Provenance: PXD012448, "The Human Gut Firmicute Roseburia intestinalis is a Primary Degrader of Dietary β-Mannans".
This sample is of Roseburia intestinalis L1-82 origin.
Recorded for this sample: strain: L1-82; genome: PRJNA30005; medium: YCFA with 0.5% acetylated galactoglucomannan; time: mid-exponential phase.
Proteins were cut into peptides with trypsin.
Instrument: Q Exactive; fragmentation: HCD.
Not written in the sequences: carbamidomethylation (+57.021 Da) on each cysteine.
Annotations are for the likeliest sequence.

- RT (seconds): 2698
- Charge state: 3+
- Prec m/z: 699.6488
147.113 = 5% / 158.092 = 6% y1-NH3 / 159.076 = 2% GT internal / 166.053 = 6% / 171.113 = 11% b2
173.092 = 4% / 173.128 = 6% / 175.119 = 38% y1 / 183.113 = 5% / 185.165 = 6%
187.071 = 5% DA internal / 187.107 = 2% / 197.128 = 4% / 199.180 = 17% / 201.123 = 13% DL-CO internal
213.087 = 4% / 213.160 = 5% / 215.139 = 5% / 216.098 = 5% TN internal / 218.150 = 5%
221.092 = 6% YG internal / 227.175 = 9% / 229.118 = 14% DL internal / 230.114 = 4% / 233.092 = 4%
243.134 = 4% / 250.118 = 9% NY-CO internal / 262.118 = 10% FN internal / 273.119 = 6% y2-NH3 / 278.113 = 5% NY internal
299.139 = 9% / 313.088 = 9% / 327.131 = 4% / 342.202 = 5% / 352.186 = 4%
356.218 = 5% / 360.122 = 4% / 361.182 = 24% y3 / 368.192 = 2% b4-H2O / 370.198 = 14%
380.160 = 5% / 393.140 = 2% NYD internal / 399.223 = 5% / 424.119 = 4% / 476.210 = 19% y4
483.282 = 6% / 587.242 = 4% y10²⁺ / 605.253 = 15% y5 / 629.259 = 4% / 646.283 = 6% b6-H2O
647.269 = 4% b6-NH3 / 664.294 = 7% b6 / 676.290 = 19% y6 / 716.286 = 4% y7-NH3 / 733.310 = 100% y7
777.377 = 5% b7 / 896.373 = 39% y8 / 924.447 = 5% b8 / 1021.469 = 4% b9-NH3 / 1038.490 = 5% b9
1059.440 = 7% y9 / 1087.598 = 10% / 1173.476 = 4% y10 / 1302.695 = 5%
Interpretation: LGTNYDLFNYYGAEDADR [0.99]
Calculated monoisotopic mass: 2095.9123 Da
Precursor mass error: +5.8 ppm
Source protein: Pyruvate:ferredoxin oxidoreductase (nifJ, C7GD83)
Species: Roseburia intestinalis
Observed mass: 2095.925 Da